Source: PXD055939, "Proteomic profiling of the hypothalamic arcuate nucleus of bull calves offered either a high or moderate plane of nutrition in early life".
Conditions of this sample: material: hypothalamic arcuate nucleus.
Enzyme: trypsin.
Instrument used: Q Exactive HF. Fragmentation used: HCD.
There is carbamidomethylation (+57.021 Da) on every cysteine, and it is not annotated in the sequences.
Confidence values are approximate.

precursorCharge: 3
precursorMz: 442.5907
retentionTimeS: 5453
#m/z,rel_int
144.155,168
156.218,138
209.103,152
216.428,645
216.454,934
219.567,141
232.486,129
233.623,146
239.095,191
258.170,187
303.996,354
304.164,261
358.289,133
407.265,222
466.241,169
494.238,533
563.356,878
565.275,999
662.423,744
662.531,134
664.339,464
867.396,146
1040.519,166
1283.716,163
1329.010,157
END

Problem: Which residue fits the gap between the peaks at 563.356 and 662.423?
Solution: The spacing of 99.067 matches valine (V), whose residue mass is 99.068.

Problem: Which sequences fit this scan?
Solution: HADGIAVVGVFLK - 99%

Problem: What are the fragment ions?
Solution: 407.27 is y3 | 563.36 is y5 | 662.42 is y6 | 209.10 is b2 | 494.24 is b5 | 565.28 is b6 | 664.34 is b7 | 466.24 is a5 | 304.16 is int GVF

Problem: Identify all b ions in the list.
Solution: b2, b5, b6 and b7.

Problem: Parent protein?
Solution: Carbonic anhydrase 3 (CA3, Q3SZX4), residues 136 to 148.